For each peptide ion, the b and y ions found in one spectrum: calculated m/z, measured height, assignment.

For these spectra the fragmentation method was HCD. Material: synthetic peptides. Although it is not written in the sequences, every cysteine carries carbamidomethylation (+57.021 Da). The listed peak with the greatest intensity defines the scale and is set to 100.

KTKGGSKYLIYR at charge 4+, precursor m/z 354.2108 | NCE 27
169.595 1 y2^2+
175.119 13 y1
208.137 1 b4^2+
226.137 3 y3^2+
229.810 1 b7^3+
230.150 6 b2
280.164 1 b6^2+
282.679 1 y4^2+
284.164 1 b8^3+
321.859 1 b9^3+
338.182 100 y2
344.211 2 b7^2+
358.245 1 b3
359.554 1 b10^3+
364.211 1 y5^2+
395.564 2 y10^3+
425.743 4 b8^2+
428.258 1 y6^2+
429.247 9 y11^3+
451.266 61 y3
471.774 1 y7^2+
482.285 4 b9^2+
500.285 2 y8^2+
528.795 16 y9^2+
559.320 5 b6
564.350 15 y4
592.843 1 y10^2+
687.415 1 b7
727.414 5 y5
850.478 1 b8
855.509 1 y6

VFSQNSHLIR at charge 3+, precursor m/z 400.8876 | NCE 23
175.119 3 y1
247.144 9 b2
288.203 2 y2
370.214 3 y6^2+
401.287 3 y3
434.243 5 y7^2+
477.759 100 y8^2+
538.346 3 y4
551.294 61 y9^2+
625.378 5 y5
739.421 9 y6
867.480 1 y7

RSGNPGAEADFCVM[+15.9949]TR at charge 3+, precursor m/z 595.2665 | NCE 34
175.119 19 y1
256.632 9 b5^2+
276.167 12 y2
285.143 39 b6^2+
301.162 3 b3
320.662 11 b7^2+
341.654 6 y5^2+
415.205 100 b4
423.202 21 y3
522.270 29 y4
569.279 58 b6
640.316 63 b7
682.301 45 y5
685.297 3 y12^2+
769.359 46 b8
829.370 20 y6
840.396 8 b9
944.396 23 y7
955.423 34 b10
1015.434 13 y8
1102.491 6 b11
1144.476 6 y9

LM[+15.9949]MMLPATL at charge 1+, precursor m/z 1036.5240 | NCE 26
233.150 8 y2
261.127 15 b2
304.187 5 y3
392.167 32 b3
401.239 100 y4
514.324 29 y5
523.208 91 b4
636.292 77 b5
733.345 5 b6
776.404 7 y7
804.382 12 b7
905.429 19 b8